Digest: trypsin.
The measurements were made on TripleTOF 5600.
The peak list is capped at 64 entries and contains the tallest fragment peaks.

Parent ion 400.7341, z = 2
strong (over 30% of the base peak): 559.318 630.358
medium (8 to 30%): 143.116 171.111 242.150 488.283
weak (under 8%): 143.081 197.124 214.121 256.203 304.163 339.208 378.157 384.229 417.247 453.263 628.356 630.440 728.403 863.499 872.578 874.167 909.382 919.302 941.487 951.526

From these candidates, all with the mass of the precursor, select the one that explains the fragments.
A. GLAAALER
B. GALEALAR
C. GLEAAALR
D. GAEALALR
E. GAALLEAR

A. Matched fragment ions of the b and y series: 8 for A, 2 for B, 2 for C, 0 for D and 1 for E.

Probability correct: 0.99
Fragment assignments: 143.081 -> internal AA | 143.116 -> a2 | 171.111 -> b2 | 214.121 -> internal AAA | 242.150 -> b3 | 304.163 -> y2 | 384.229 -> b5 | 417.247 -> y3 | 488.283 -> y4 | 559.318 -> y5 | 630.358 -> y6